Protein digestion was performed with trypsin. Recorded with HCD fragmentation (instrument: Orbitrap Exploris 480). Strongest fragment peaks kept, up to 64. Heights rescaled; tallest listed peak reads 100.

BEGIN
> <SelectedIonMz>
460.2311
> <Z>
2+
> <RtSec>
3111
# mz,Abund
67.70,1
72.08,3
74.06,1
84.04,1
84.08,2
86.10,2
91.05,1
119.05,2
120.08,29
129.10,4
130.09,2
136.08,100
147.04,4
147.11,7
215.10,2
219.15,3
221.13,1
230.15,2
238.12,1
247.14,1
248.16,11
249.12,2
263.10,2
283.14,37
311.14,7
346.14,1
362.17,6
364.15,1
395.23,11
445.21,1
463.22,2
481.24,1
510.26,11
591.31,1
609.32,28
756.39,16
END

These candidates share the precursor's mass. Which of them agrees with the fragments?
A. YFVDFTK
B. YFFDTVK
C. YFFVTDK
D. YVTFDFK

Candidate A: YFVDFTK. Count the b and y ions that match: 7 for A, 4 for B, 4 for C and 2 for D.

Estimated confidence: 0.99
Peak identities: 72.08: V immonium, 74.06: T immonium, 84.08: K-NH3 immonium, 120.08: F immonium, 129.10: y1-H2O, 130.09: y1-NH3, 136.08: Y immonium, 147.11: y1, 215.10: VD internal, 219.15: FV-CO internal, 221.13: FT-CO internal, 230.15: y2-H2O, 247.14: FV internal, 248.16: y2, 249.12: FT internal, 263.10: DF internal, 283.14: a2, 311.14: b2, 346.14: DFT-H2O internal, 362.17: FVD internal, 364.15: DFT internal, 395.23: y3, 463.22: VDFT internal, 510.26: y4, 591.31: y5-H2O, 609.32: y5, 756.39: y6